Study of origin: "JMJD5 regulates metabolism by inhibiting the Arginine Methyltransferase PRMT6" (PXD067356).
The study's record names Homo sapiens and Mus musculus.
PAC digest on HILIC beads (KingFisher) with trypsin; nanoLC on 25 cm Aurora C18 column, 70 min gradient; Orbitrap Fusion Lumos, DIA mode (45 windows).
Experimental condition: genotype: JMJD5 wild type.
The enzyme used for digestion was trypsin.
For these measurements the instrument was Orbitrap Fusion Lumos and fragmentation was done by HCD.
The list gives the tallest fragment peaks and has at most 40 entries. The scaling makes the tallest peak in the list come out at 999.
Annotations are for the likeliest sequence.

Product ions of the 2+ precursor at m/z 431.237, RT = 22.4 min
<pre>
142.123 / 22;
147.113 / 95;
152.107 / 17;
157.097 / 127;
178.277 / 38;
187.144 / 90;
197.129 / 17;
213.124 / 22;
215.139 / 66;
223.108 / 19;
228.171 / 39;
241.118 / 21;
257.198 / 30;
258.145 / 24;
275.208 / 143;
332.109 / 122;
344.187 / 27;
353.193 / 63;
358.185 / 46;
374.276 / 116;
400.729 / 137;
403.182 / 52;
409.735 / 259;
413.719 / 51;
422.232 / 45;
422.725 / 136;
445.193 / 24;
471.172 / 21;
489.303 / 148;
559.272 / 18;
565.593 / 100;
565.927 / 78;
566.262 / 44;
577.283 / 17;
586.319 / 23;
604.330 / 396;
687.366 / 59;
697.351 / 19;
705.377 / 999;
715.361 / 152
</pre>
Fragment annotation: 705.377 [y6], 604.330 [y5], 715.361 [b6], 489.303 [y4], 275.208 [y2], 422.725 [p-NH3^2], 157.097 [b1], 332.109 [internal TDD], 374.276 [y3], 147.113 [y1], 353.193 [y6^2], 687.366 [y6-H2O], 358.185 [b6^2], 422.232 [p-H2O^2], 228.171 [internal VK], 257.198 [y2-H2O], 344.187 [y6-H2O^2], 258.145 [b2], 586.319 [y5-H2O], 697.351 [b6-H2O]
What it could be:
1. [Carbamyl]-LTDDVKK (0.50)
2. anything else (0.50)
Observed mass: 860.459 Da